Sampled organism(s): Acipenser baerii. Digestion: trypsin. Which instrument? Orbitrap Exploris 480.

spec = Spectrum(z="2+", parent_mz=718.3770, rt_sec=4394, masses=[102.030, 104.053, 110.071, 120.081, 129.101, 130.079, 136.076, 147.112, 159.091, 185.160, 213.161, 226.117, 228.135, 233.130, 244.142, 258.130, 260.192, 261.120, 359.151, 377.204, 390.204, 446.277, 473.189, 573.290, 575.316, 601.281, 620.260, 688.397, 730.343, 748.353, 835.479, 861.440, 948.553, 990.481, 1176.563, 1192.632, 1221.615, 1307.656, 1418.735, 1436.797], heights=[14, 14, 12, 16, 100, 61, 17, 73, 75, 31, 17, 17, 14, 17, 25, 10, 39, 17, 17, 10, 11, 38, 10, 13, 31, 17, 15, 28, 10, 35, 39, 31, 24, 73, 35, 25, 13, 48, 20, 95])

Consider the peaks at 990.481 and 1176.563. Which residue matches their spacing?
Here the gap is 186.082, a match for tryptophan (W) with its residue mass of 186.079.

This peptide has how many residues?
Number of residues: 11.

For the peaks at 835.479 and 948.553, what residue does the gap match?
They sit 113.074 apart, and that matches leucine or isoleucine (L/I) (residue mass 113.084).

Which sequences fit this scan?
#1 KDDELFIEWLK [0.99]

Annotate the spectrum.
y1-H2O (129.101); imm. W (159.091); b8 (990.481); y1 (147.112); y10 (1307.656); y6 (835.479); y3 (446.277); b6 (748.353); b9 (1176.563); y4 (575.316); b7 (861.440); y5 (688.397); y9 (1192.632); y7 (948.553); b5 (601.281); b3 (359.151); b2-H2O (226.117); imm. F (120.081); a5 (573.290); internal ELF (390.204); internal DDEL (473.189); b6-H2O (730.343)